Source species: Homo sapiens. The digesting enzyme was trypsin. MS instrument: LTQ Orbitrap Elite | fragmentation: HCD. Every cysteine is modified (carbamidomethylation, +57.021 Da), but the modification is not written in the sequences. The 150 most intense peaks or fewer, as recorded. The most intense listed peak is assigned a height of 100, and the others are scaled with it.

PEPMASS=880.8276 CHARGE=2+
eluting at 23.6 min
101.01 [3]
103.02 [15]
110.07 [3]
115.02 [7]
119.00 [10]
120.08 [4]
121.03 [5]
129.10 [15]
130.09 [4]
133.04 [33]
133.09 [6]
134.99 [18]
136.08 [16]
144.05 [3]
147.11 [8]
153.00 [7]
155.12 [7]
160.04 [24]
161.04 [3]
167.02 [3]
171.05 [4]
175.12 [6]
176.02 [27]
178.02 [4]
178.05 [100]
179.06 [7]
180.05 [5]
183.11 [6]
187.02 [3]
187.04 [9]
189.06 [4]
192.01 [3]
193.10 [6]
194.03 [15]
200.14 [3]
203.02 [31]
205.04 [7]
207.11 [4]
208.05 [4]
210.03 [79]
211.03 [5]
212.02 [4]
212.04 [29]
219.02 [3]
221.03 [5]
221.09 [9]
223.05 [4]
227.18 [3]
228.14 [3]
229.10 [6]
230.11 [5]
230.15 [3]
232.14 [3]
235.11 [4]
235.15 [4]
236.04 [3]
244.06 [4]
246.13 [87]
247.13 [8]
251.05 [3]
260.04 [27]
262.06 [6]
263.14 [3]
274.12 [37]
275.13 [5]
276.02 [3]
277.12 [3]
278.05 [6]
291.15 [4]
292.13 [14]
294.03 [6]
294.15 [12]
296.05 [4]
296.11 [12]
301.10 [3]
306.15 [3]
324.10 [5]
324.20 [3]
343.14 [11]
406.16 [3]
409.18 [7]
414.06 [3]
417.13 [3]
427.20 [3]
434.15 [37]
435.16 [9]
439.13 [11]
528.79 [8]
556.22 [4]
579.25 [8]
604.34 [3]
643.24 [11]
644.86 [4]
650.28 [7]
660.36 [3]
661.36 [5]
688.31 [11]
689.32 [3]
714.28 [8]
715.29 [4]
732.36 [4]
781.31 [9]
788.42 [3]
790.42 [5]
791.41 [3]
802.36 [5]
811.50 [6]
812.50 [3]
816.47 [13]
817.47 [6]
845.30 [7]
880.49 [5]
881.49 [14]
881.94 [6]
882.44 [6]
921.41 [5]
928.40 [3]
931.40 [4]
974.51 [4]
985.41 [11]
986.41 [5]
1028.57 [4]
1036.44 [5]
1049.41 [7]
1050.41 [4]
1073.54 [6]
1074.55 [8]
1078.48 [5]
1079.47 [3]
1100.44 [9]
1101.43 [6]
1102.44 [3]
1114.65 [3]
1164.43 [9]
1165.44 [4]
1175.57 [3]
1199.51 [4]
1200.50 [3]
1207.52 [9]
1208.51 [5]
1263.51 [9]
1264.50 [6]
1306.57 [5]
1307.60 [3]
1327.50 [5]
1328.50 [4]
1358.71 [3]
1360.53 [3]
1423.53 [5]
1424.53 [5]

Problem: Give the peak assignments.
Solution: {"120.08": "immonium F", "129.10": "y_1-H2O", "130.09": "y_1-NH3", "133.04": "a_1", "136.08": "immonium Y", "147.11": "y_1", "230.15": "y_2-CH4SO", "246.13": "a_2", "247.13": "a_2+i", "274.12": "b_2", "275.13": "b_2+i", "277.12": "y_2-NH3", "294.15": "y_2", "406.16": "a_3", "409.18": "y_3", "434.15": "b_3", "435.16": "b_3+i", "439.13": "internal CYD", "556.22": "y_4", "579.25": "y_5-CH4SO", "643.24": "y_5", "650.28": "y_6-CH4SO", "714.28": "y_6", "928.40": "y_8-CH4SO", "985.41": "y_9-CH4SO", "986.41": "y_9-CH4SO+i", "1049.41": "y_9", "1050.41": "y_9+i", "1100.44": "y_10-CH4SO", "1101.43": "y_10-CH4SO+i", "1102.44": "y_10-CH4SO+2i", "1164.43": "y_10", "1165.44": "y_10+i", "1327.50": "y_11", "1328.50": "y_11+i", "1423.53": "y_12-CH4SO", "1424.53": "y_12-CH4SO+i"}

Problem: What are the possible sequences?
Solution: CLCYDGFMASM(+15.99)DM(+15.99)K
Probability: 99%

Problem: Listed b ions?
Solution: b2 and b3.

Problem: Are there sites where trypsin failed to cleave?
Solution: Missed sites: 0.